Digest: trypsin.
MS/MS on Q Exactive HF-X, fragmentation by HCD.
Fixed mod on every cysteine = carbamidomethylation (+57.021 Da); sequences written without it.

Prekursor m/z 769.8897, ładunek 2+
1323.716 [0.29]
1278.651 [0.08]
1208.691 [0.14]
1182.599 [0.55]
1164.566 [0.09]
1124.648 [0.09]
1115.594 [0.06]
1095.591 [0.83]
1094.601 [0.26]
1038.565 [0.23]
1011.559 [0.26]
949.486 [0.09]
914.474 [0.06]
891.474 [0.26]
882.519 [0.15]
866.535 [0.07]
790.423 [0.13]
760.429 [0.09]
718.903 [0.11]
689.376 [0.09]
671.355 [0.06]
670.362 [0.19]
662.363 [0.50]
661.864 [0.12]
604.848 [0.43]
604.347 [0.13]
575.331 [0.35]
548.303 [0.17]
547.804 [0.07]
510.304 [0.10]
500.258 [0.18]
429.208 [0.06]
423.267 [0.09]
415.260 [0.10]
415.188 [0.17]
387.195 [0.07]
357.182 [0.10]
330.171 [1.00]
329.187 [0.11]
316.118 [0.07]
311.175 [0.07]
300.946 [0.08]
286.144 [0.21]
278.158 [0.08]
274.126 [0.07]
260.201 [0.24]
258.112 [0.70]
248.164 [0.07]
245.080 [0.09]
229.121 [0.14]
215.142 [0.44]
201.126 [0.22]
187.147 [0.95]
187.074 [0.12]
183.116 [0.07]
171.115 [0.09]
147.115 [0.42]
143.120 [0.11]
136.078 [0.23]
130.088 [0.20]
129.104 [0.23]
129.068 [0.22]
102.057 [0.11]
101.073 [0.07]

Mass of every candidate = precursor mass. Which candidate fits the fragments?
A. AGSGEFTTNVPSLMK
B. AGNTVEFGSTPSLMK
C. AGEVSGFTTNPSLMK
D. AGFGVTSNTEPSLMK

The answer is C. Match counts for b and y ions: 4 for A, 4 for B, 10 for C and 4 for D.

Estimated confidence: 0.99
Assignments: 101.073: a(2)+, 102.057: imm E, 129.068: b(2)+, 129.104: y(1)-H2O+, 130.088: y(1)-NH3+, 147.115: y(1)+, 258.112: b(3)+, 278.158: y(2)+, 329.187: a(4)+, 357.182: b(4)+, 575.331: y(5)+, 689.376: y(6)+, 790.423: y(7)+, 891.474: y(8)+, 1182.599: y(11)+
Probable co-eluting peptide: VADEIEIVGIHDTK/2 at m/z 769.92, with 171.115: b(2)+, 248.164: y(2)+, 286.144: b(3)+, 415.188: b(4)+, 500.258: y(4)+, 670.362: y(6)+, 882.519: y(8)+, 1011.559: y(9)+, 1124.648: y(10)+